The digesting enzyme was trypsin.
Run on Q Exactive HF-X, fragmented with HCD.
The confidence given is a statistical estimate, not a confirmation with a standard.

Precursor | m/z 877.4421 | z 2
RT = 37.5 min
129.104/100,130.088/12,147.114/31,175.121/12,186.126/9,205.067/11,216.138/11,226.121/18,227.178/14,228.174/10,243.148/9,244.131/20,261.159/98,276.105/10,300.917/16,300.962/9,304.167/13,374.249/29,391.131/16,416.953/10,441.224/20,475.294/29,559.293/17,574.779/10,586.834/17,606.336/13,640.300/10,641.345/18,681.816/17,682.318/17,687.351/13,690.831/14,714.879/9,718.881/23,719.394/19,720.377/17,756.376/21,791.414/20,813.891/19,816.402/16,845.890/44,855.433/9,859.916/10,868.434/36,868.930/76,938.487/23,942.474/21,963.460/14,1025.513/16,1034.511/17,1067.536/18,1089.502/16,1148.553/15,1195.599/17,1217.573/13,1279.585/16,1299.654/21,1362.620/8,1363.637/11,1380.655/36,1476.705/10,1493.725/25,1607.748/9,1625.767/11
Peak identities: 147.114 y1 +K | 261.159 y2 +N | 374.249 y3 +I | 475.294 y4 +T | 606.336 y5 +M | 720.377 y6 +N | 791.414 y7 +A | 938.487 y8 +F | 1067.536 y9 +E | 1195.599 y10 +Q | 1380.655 y12 +GQ | 690.831 y12 2+ | 1625.767 y15 +SSA | 216.138 b2 +KS | 559.293 b6 | 687.351 b7 +Q | 816.402 b8 +E | 963.460 b9 +F | 1034.511 b10 +A | 1148.553 b11 +N | 574.779 b11 2+ | 1279.585 b12 +M | 640.300 b12 2+ | 1493.725 b14 +TI | 1607.748 b15 +N | 129.104 y1-H2O | 130.088 y1-NH3 | 243.148 y2-H2O | 244.131 y2-NH3 | 1363.637 y12-NH3 | 682.318 y12-NH3 2+ | 1362.620 b13-H2O | 681.816 b13-H2O 2+ | 1476.705 b14-NH3 | 868.434 p-H2O 2+ | 868.930 p-NH3 2+
Likeliest peptide: KSSAGQQEFANMTINK, probability 0.99
Modifications: none | Molecular formula: C73H120N22O26S | Theoretical neutral mass: 1752.8465 Da | Mass error: +13.2 ppm | Intensity explained: 66% | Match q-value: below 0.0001 | Neutral mass: 1752.870 Da